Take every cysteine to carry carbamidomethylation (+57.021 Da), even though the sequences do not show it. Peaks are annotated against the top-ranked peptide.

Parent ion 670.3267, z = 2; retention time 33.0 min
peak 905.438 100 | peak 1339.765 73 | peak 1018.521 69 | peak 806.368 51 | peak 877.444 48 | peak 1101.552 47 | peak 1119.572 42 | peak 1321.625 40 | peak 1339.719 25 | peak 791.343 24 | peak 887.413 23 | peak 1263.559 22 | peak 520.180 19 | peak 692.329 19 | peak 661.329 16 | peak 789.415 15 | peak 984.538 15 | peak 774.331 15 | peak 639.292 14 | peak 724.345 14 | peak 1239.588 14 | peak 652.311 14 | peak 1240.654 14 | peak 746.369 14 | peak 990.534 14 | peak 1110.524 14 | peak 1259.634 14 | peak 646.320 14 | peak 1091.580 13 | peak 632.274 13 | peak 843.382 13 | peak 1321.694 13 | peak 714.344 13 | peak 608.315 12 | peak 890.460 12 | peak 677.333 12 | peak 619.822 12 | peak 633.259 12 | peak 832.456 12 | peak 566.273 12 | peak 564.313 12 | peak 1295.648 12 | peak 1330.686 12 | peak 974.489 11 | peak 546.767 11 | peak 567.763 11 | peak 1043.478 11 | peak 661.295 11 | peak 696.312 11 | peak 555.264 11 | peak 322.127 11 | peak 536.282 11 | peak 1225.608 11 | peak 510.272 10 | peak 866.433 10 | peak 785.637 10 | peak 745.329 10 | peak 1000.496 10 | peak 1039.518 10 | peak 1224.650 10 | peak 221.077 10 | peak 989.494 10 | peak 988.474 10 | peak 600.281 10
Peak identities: 905.438: b8+, 1018.521: b9+, 806.368: b7+, 877.444: a8+, 1101.552: b10-H2O+, 1119.572: b10+, 887.413: b8-H2O+, 692.329: b6+, 661.329: parent-H2O++, 990.534: a9+, 1091.580: a10+, 322.127: y3+, 1000.496: b9-H2O+, 221.077: y2+
Likeliest peptide: IDGKDYNVLTSD, leaning
Precursor neutral mass: 1338.639 Da

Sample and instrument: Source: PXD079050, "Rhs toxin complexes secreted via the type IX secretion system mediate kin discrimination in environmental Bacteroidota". The sample was sourced from Chryseobacterium nematophagum. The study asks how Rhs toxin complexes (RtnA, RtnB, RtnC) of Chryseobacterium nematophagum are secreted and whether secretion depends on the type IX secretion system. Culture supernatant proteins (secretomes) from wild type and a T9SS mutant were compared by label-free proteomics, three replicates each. Protein cleavage by trypsin. Instrument = timsTOF HT.